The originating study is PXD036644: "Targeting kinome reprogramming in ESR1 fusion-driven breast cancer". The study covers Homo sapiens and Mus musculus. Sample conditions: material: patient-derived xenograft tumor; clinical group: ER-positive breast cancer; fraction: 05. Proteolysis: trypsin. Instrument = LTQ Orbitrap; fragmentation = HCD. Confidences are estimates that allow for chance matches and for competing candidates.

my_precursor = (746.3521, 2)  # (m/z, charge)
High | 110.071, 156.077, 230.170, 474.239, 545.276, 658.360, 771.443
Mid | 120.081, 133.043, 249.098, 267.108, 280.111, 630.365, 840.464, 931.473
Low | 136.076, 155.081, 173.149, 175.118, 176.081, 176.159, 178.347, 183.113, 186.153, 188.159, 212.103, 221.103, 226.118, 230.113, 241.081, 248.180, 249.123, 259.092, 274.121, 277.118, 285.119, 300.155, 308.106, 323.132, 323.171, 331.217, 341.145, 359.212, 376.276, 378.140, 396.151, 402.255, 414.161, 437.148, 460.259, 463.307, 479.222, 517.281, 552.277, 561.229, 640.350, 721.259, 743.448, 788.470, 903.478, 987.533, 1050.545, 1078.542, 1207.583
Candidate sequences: {"(tmt)-EDALIC(cam)FEEH": "firm"}
Modifications: a TMT 6/10/11-plex tag on the N-terminus and carbamidomethylation on C6
Elemental formula: C62[13C]4H99N14[15N]O22S
Precursor error: -1.2 ppm
Intensity explained: 82%
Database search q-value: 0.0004
Cleavage: one end was not made by the enzyme
Order not shown by the fragments: none
Interpreted peaks: 110.071 = immonium H, 120.081 = immonium F, 133.043 = immonium C(cam), 156.077 = y1, 230.170 = whole tag, 241.081 = internal EE-18, 249.123 = internal FE-28, 259.092 = internal EE, 267.108 = y2-18, 274.121 = internal IC(cam), 277.118 = internal FE, 280.111 = internal C(cam)F-28, 285.119 = y2, 300.155 = internal DAL, 308.106 = internal C(cam)F, 331.217 = a1, 359.212 = b1, 396.151 = y3-18, 414.161 = y3, 437.148 = internal C(cam)FE, 474.239 = b2, 517.281 = a3, 545.276 = b3, 561.229 = y4, 630.365 = a4, 640.350 = b4-18, 658.360 = b4, 721.259 = y5, 743.448 = a5, 771.443 = b5, 903.478 = a6, 931.473 = b6, 1050.545 = a7, 1078.542 = b7, 1207.583 = b8